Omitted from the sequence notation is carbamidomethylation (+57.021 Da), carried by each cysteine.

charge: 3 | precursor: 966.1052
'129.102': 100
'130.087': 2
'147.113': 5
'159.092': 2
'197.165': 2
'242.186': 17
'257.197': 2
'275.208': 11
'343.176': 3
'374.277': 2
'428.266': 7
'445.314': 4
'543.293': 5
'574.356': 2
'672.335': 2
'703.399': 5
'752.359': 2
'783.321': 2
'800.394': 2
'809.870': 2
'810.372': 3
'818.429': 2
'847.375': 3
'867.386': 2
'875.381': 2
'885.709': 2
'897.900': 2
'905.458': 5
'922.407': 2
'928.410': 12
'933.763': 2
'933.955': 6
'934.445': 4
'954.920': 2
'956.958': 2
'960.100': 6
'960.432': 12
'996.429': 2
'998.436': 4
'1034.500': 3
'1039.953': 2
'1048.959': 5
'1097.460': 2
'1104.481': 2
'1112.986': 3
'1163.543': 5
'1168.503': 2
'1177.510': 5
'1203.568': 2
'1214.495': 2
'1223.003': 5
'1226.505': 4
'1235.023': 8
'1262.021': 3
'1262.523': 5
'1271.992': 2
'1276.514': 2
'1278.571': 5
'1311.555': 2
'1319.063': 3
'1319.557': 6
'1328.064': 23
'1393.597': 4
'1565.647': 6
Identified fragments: 147.11 -> y1 +K, 275.21 -> y2 +K, 374.28 -> y3 +V, 445.31 -> y4 +A, 574.36 -> y5 +E, 703.40 -> y6 +E, 818.43 -> y7 +D, 905.46 -> y8 +S, 1034.50 -> y9 +E, 1163.54 -> y10 +E, 1278.57 -> y11 +D, 1393.60 -> y12 +D, 1565.65 -> y14 +GD, 783.32 -> y14^2, 847.38 -> y15^2 +K, 897.90 -> y16^2 +T, 954.92 -> y17^2 +N, 998.44 -> y18^2 +S, 1048.96 -> y19^2 +T, 1112.99 -> y20^2 +Q, 1177.51 -> y21^2 +E, 1235.02 -> y22^2 +D, 1328.06 -> y23^2 +W, 885.71 -> y23^3, 928.41 -> y24^3 +K, 242.19 -> b2 +IK, 428.27 -> b3 +W, 543.29 -> b4 +D, 672.34 -> b5 +E, 800.39 -> b6 +Q, 1203.57 -> b10, 752.36 -> b13^2 +KGD, 809.87 -> b14^2 +D, 867.39 -> b15^2 +D, 996.43 -> b17^2 +EE, 1039.95 -> b18^2 +S, 1097.46 -> b19^2 +D, 1226.51 -> b21^2 +EE, 1262.02 -> b22^2 +A, 1311.56 -> b23^2 +V, 129.10 -> y1-H2O, 130.09 -> y1-NH3, 257.20 -> y2-H2O, 1104.48 -> y20-NH3^2, 1168.50 -> y21-H2O^2, 1319.06 -> y23-H2O^2, 1319.56 -> y23-NH3^2, 960.10 -> precursor-H2O^3, 960.43 -> precursor-NH3^3, 159.09 -> W immonium, 810.37 -> b14^2 M+1, 1262.52 -> b22^2 M+1
Assignment: IKWDEQTSNTKGDDDEESDEEAVKK
Conf.: 99%
Modified residues: none
Formula: C119H186N32O52
Precursor error: +1.5 ppm
Matched intensity: 90%
Protein: U4/U6 small nuclear ribonucleoprotein Prp3 (PRPF3, O43395)
Location: 602-626
Measured neutral mass: 2895.294 Da
Order not shown by the fragments: G12-D13

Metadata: Sample origin: Homo sapiens. Sample conditions: material: bladder tissue; method: LC-MS/MS, Q Exactive HF. The protease here was trypsin. Fragmentation was done with HCD.